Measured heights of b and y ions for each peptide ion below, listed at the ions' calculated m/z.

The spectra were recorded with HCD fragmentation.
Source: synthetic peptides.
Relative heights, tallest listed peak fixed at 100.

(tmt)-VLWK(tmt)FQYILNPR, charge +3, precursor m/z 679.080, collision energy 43
175.119 33 y1
272.172 52 y2
329.239 100 b1
386.215 12 y3
442.323 62 b2
493.334 57 b4^2+
499.299 21 y4
566.868 28 b5^2+
612.383 18 y5
628.402 19 b3
630.897 81 b6^2+
704.419 13 y9^2+
712.429 55 b7^2+
768.971 22 b8^2+
775.446 25 y6
797.459 22 y10^2+
825.513 6 b9^2+
854.001 24 y11^2+
903.505 23 y7
931.061 4 b11^2+
1050.573 29 y8

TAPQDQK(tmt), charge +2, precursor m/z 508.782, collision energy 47
173.092 7 b2
376.276 82 y1
422.740 6 y5^2+
504.334 100 y2
619.361 82 y3
747.420 28 y4
844.473 5 y5

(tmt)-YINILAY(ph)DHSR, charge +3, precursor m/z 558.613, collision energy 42
175.119 13 y1
200.109 2 y3^2+
257.622 1 y4^2+
262.151 11 y2
379.137 3 y5^2+
393.234 37 b1
399.210 39 y3
414.655 5 y6^2+
506.318 37 b2
514.237 7 y4
620.361 100 b3
733.445 19 b4
757.266 10 y5
828.304 28 y6
846.529 1 b5
941.388 8 y7

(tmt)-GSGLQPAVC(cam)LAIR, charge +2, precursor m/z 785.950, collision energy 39
175.119 61 y1
287.192 15 b1
288.203 9 y2
359.240 9 y3
374.224 11 b2
431.245 38 b3
472.324 10 y4
544.329 48 b4
632.355 8 y5
672.388 100 b5
802.460 7 y7
840.478 27 b7
899.513 58 y8
939.546 20 b8
1027.572 17 y9
1099.577 11 b9
1140.656 4 y10
1197.677 10 y11
1212.661 6 b10
1283.698 6 b11
1284.709 10 y12

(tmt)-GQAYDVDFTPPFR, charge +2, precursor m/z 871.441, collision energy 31
175.119 21 y1
287.192 15 b1
415.250 25 b2
419.240 3 y3
486.287 21 b3
516.293 43 y4
617.341 6 y5
649.351 11 b4
764.409 100 y6
863.446 25 b6
879.436 7 y7
978.473 62 b7
1093.531 4 y9
1125.541 6 b8
1226.589 10 b9
1256.595 3 y10
1327.632 3 y11